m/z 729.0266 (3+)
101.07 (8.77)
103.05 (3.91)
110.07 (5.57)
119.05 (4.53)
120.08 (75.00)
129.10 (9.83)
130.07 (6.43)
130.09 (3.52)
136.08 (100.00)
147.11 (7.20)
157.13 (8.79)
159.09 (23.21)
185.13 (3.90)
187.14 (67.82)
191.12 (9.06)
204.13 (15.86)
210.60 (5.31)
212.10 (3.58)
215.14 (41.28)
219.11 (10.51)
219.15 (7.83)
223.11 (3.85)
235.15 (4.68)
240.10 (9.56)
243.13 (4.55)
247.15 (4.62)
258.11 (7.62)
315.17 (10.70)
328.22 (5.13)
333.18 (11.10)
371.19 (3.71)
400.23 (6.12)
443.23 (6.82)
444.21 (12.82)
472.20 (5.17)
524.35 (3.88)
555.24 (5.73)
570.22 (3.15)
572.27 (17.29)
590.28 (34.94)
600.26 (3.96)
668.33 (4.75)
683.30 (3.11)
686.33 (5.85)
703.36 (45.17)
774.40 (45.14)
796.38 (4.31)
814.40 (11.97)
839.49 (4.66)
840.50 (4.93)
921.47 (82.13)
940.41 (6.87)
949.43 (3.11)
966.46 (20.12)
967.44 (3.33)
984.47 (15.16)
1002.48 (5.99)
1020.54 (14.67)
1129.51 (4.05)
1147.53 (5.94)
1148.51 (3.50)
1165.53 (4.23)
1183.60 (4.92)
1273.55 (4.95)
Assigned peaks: 147.11 -> y_1 +K; 204.13 -> y_2 +G; 333.18 -> y_3 +E; 590.28 -> y_5 +EQ; 703.36 -> y_6 +I; 774.40 -> y_7 +A; 921.47 -> y_8 +F; 1020.54 -> y_9 +V; 1183.60 -> y_10 +Y; 215.14 -> b_2 +TL; 328.22 -> b_3 +L; 686.33 -> b_6 +DDQ; 814.40 -> b_7 +Q; 1002.48 -> b_9 +TS; 1165.53 -> b_10 +Y; 129.10 -> y_1-H2O; 130.09 -> y_1-NH3; 315.17 -> y_3-H2O; 443.23 -> y_4-H2O; 444.21 -> y_4-NH3; 572.27 -> y_5-H2O; 668.33 -> b_6-H2O; 796.38 -> b_7-H2O; 984.47 -> b_9-H2O; 1147.53 -> b_10-H2O; 1148.51 -> b_10-NH3; 187.14 -> a_2; 157.13 -> int. AI-CO; 185.13 -> int. AI; 191.12 -> int. FA-CO; 219.11 -> int. FA; 219.15 -> int. VF-CO; 240.10 -> int. EQ-H2O; 243.13 -> int. IE; 247.15 -> int. VF; 258.11 -> int. EQ; 371.19 -> int. IEQ; 472.20 -> int. LDDQ; 101.07 -> imm(Q); 120.08 -> imm(F); 136.08 -> imm(Y)
Peptide: TLLDDQQTSYVFAIEQEGK [firm]
Mods: none
Elemental formula: C96H149N23O35
Monoisotopic mass: 2184.0586 Da
Precursor mass error: -0.3 ppm
Bonds covered: 13 of 18
Protein match: Isochorismate synthase MenF (menF, P23973)
Position in protein: 249-267
Neutral mass: 2184.058 Da
Residues whose order the peaks leave open: T1-L2, D4-Q6, T8-S9, E15-Q16

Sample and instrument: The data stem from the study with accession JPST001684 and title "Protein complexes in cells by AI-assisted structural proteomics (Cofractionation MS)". The sample was obtained from Bacillus subtilis subsp. subtilis str. 168. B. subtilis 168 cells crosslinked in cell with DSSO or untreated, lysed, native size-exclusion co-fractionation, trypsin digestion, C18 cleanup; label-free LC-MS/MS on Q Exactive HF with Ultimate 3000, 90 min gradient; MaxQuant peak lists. The proteins underwent trypsin digestion.